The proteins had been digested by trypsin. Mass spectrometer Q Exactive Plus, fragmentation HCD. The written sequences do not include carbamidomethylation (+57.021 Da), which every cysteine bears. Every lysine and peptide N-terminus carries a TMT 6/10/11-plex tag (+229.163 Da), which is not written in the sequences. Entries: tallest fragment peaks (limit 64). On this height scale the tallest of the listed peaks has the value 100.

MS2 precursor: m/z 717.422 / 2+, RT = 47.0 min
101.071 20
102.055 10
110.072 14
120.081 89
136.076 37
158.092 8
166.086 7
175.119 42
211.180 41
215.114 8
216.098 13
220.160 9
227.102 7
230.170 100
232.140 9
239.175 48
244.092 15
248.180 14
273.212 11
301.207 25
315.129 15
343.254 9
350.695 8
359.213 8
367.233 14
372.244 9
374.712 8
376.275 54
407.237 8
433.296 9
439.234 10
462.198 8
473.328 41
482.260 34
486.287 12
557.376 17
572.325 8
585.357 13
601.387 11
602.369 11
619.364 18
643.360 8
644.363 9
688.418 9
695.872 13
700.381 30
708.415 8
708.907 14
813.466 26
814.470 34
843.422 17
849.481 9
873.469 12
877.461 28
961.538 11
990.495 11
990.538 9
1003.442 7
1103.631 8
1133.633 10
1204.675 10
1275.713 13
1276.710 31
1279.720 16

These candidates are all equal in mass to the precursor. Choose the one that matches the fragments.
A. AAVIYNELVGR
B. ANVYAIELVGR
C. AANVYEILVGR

The answer is C, AANVYEILVGR. Matched fragment ions of the b and y series: 8 for A, 6 for B and 12 for C.

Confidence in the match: near certain
Peak labels:
mz,ion
230.170,cleaved tag
175.119,y1
136.076,immonium Y
877.461,b6
301.207,b1
557.376,y5
708.907,precursor-NH3++
585.357,b4
486.287,b3
273.212,a1
102.055,immonium E
1133.633,y10
372.244,b2
232.140,y2
849.481,y7
990.538,b7
158.092,y1-NH3
215.114,y2-NH3
1103.631,b8
708.415,precursor-H2O++